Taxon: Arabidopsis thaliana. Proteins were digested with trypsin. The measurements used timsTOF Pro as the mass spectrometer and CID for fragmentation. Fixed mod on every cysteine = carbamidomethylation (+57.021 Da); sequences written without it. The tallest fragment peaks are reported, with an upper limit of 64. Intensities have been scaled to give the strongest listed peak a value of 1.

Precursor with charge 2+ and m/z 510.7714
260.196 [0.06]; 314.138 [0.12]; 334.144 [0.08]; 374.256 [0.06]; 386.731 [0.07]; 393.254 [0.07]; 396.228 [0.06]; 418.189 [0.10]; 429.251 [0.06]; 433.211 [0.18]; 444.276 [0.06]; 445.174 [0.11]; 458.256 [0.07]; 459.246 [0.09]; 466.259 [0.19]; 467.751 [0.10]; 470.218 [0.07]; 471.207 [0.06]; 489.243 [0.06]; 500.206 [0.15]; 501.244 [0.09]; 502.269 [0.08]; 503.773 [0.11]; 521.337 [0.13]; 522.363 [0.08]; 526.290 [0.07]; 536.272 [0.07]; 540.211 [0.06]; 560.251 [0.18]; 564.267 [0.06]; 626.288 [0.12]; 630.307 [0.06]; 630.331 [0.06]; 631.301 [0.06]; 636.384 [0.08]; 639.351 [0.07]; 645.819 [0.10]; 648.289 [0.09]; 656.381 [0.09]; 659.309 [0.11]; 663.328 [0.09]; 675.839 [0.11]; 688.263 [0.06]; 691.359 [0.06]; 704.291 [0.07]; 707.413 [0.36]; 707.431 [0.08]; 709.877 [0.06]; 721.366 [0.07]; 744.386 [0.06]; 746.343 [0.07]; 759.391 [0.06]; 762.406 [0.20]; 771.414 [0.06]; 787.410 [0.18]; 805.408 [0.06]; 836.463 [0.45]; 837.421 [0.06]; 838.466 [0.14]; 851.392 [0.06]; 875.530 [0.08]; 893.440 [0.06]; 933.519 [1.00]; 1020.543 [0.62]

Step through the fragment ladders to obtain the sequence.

The precursor sits at m/z 510.7714 with charge 2+, so the neutral mass is 1019.528 Da.

y ions in order from the C-terminus, measured from water plus a proton (19.018):
y ion 636.384: +617.366 = a stretch of undetermined residues
y ion 707.413: +71.029 = A
y ion 836.463: +129.050 = E
y ion 933.519: +97.056 = P
Difference between MH+ and the last y ion: 87.02 = S

b-ion series, N-terminus onward, starting at 1.007 (a proton):
b ion 314.138: +313.131 = a stretch of undetermined residues
b ion 500.206: +186.068 = a gap that could be W, or A + D, or E + G
b ion 746.343: +246.137 = a gap that could be F + V
The gap from the last b ion to the whole peptide (MH+, less water) is 256.18, which corresponds to tentatively K + K

Across the two ladders, b 500.206 to the complement of y 636.384: 115.05 = D

Combined: SPEAD[gap 246.137][gap 256.18]. These steps give only the mass of each gap.

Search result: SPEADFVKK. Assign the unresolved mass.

FV accounts for the 246.137 gap (calc. 246.137).
KK accounts for the 256.18 gap (calc. 256.190).
The peptide's calculated mass is 1019.529 Da.

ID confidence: confident
Interpreted peaks: 314.138 (b3), 334.144 (int. ADF), 433.211 (int. ADFV), 458.256 (y8-H2O^2), 500.206 (b5), 502.269 (precursor-NH3^2), 636.384 (y5), 659.309 (int. PEADFV), 707.413 (y6), 746.343 (b7), 836.463 (y7), 933.519 (y8), 1020.543 (precursor)